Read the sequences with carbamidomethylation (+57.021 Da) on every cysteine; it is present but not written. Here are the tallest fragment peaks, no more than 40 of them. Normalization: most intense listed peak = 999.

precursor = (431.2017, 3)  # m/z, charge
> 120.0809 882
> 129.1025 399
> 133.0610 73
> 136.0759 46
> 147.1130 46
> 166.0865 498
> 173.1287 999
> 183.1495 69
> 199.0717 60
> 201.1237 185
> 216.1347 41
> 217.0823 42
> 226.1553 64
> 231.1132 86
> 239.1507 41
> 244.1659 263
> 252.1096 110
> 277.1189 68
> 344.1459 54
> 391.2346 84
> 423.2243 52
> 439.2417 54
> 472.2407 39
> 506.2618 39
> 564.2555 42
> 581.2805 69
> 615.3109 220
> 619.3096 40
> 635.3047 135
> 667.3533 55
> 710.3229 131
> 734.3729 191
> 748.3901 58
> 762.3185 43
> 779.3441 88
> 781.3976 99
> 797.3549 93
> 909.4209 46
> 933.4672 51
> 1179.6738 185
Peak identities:
  216.1347 b2
  581.2805 b5
  710.3229 b6
  797.3549 b7
  201.1237 y2-H2O
  564.2555 b5-NH3
  779.3441 b7-H2O
  120.0809 immonium F
Best match: SKNHNESEFVT - 0.65; else SLSKNHNESEF - 0.20
Precursor neutral mass: 1290.583 Da

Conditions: The origin of the sample is Caenorhabditis elegans. Sample details: strain: syp-4::ha(ie29); gfp::cosa-1(meIs8); genotype: HA-tagged SYP-4, GFP-tagged COSA-1; material: meiotic nuclei from germline; time: young adult (48 hours after L1); medium: peptone-enriched nematode growth medium with E. coli OP50; treatment: bait: anti-HA antibody (SYP-4::HA); extract: anti-HA immunoprecipitation, in-gel digestion. Cleavage enzyme: chymotrypsin.